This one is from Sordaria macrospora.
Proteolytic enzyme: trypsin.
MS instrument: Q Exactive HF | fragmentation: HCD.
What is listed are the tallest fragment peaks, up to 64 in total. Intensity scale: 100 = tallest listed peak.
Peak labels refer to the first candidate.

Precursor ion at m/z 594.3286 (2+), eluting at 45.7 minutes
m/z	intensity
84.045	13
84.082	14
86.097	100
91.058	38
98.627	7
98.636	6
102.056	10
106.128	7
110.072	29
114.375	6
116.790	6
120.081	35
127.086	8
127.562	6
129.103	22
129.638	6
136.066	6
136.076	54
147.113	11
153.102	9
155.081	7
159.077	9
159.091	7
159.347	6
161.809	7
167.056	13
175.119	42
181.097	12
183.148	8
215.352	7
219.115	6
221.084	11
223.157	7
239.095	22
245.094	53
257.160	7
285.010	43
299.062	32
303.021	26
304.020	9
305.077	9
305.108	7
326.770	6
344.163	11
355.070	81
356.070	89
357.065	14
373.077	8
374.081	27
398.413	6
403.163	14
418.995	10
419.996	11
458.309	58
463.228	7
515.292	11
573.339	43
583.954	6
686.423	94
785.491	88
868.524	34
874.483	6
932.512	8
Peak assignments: y1 +R at 175.119 | y4 +ALV at 458.309 | y5 +D at 573.339 | y6 +L at 686.423 | y7 +V at 785.491 | y8 +M(+15.99) at 932.512 | y9²⁺ +P at 515.292 | b2 +TG at 159.077 | b4 +PM(+15.99) at 403.163 | y2-NH3 at 257.160 | y8-CH4SO at 868.524 | internal PM(+15.99)V at 344.163 | imm. L/I at 86.097
Top hit: TGPM(+15.99)VLDALVR
Probability: 0.99
Modifications: oxidation on M4 | Molecular formula: C51H90N14O16S | Monoisotopic mass: 1186.6380 Da | Precursor error: +3.9 ppm | Share of listed intensity explained: 38% | Bond coverage: 7 of 10 | Source protein: Succinate dehydrogenase [ubiquinone] iron-sulfur subunit, mitochondrial (SMACR_00236, A0A8S9A4C7) | Position in protein: 79-89 | Species: Sordaria macrospora | Precursor neutral mass: 1186.643 Da